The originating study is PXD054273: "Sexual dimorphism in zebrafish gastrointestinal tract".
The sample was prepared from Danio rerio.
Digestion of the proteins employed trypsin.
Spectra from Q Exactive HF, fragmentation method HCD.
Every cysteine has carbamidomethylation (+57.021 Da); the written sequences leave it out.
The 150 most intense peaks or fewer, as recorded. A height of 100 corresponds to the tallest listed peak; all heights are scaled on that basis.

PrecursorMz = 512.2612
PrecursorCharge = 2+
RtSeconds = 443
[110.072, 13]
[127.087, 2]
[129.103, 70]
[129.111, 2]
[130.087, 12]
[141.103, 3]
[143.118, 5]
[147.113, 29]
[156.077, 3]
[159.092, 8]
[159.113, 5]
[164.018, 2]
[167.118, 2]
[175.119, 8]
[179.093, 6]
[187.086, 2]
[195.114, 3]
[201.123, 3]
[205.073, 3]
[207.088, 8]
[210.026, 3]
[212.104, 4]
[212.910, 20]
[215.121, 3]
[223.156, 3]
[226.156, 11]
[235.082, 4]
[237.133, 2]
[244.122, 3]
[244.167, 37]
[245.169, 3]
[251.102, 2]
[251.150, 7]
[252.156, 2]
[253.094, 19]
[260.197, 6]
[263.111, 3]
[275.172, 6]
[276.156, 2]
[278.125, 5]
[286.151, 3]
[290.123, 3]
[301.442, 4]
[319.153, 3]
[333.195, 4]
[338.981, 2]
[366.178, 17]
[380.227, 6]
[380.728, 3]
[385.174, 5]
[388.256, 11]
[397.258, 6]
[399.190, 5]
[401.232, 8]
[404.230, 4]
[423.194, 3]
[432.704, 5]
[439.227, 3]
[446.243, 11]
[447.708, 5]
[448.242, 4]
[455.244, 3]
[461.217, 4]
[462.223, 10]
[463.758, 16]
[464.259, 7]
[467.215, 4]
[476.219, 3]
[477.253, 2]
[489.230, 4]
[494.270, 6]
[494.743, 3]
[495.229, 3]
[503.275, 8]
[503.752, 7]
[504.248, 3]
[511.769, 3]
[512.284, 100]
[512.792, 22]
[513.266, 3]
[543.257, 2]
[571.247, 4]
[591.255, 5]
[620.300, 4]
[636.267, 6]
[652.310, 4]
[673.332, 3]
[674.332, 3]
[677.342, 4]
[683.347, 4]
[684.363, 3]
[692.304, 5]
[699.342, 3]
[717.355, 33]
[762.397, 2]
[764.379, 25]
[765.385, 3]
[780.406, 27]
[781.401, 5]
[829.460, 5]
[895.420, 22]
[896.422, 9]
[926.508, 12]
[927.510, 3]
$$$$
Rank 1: KMSSSDIGAK
Est. probability: 0.99
Modified residues: none | Molecular formula: C41H74N12O16S | Theoretical neutral mass: 1022.5066 Da | Precursor mass error: +1.2 ppm | Cleavages seen: 6 of 9 | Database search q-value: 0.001 | Protein match: Sialidase-1 (neu1, Q1LWP9) | Position in protein: 69-78 | Taxon: Danio rerio | Residues whose order the peaks leave open: S4-D6, G8-A9
Ion assignments:
* 129.103 = y1-H2O
* 147.113 = y1
* 764.379 = y8
* 895.420 = y9
* 366.178 = b7-H2O²⁺
* 130.087 = y1-NH3
* 388.256 = y4
* 896.422 = y9+i
* 503.752 = parent-NH3²⁺
* 275.172 = y3
* 636.267 = b6
* 677.342 = y7
* 765.385 = y8+i
* 201.123 = y2-NH3